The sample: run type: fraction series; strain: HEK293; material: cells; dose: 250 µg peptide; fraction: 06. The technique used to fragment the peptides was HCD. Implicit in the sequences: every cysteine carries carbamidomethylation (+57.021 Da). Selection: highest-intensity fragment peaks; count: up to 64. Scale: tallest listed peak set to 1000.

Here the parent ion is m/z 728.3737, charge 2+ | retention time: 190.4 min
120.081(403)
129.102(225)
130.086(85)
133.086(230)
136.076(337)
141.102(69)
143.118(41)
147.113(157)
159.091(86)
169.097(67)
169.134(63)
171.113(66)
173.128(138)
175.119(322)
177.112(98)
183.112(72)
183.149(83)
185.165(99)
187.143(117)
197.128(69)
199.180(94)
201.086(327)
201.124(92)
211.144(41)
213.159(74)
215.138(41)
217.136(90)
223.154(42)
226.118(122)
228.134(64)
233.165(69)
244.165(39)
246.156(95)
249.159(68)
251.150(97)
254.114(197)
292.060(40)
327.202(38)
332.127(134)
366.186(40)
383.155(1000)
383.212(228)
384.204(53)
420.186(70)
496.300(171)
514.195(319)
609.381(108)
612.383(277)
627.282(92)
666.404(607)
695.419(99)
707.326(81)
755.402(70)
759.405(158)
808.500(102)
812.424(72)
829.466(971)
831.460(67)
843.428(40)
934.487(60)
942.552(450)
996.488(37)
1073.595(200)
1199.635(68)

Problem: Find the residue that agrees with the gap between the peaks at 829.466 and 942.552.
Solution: The gap equals 113.086 and corresponds to leucine or isoleucine (L/I), which has a residue mass of 113.084.

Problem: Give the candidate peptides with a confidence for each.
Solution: (pyro)-QAAEMLYGLIHAR (almost certain)

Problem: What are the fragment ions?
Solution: immonium Y = 136.076; internal-GL-CO = 143.118; internal-GL = 171.113; y1 = 175.119; internal-AE = 201.086; internal-IH-CO = 223.154; a3 = 226.118; y2 = 246.156; internal-IH = 251.150; b3 = 254.114; internal-AEM = 332.127; y3-NH3 = 366.186; b4 = 383.155; y3 = 383.212; y4 = 496.300; b5 = 514.195; y5 = 609.381; b6 = 627.282; y6 = 666.404; y7 = 829.466; y8 = 942.552; y9 = 1073.595

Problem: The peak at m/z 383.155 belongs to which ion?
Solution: At m/z 383.155 the ion is b4, which denotes the first 4 residues (QAAE), charge 1+.